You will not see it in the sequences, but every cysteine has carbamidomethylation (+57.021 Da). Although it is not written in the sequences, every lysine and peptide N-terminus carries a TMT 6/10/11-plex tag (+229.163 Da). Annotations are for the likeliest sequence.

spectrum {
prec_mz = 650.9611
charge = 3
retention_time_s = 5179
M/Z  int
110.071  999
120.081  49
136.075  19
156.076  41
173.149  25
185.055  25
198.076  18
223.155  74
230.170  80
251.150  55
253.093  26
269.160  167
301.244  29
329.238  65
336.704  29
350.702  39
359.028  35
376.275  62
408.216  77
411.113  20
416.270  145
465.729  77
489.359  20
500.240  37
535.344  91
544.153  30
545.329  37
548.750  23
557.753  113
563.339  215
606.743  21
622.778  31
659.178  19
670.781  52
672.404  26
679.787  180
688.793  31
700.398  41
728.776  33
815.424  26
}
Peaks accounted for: 269.160 -> y2 +HI | 329.238 -> b1 +V | 416.270 -> b2 +S | 563.339 -> b3 +F | 700.398 -> b4 +H | 350.702 -> b4²⁺ | 815.424 -> b5 +D | 408.216 -> b5²⁺ | 465.729 -> b6²⁺ +D | 606.743 -> b8²⁺ +S[+79.9663]D | 728.776 -> b10²⁺ +ED | 251.150 -> y2-H2O | 545.329 -> b3-H2O | 500.240 -> b7-H3PO4²⁺ | 557.753 -> b8-H3PO4²⁺ | 679.787 -> b10-H3PO4²⁺ | 301.244 -> a1 | 535.344 -> a3 | 672.404 -> a4 | 253.093 -> int(HD) | 110.071 -> Imm-H | 120.081 -> Imm-F | 230.170 -> intact tag
Sequence: VSFHDDS[+79.9663]DEDLLHI
P(correct): 0.99
Other possibilities: none
Modifications: phosphorylation on S7 | Calculated monoisotopic mass: 1949.8611 Da | Error: +0.2 ppm | Cleavages seen: 9 of 13 | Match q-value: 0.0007 | From protein: Cation-independent mannose-6-phosphate receptor (IGF2R, P11717) | Location: 2478-2491 | Protein's organism: Homo sapiens | Order not shown by the fragments: S7-D8, E9-D10, H13-I14

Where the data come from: Origin (species): Homo sapiens. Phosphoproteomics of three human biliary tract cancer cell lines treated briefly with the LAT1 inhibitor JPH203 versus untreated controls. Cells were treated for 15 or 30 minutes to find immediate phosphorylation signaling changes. Sample details: material: biliary tract cancer cells; strain: KKU-100; time: 15 min; extract: Fe(III)-IMAC phosphopeptide enrichment. Protease used: trypsin. Spectra were acquired on Q Exactive.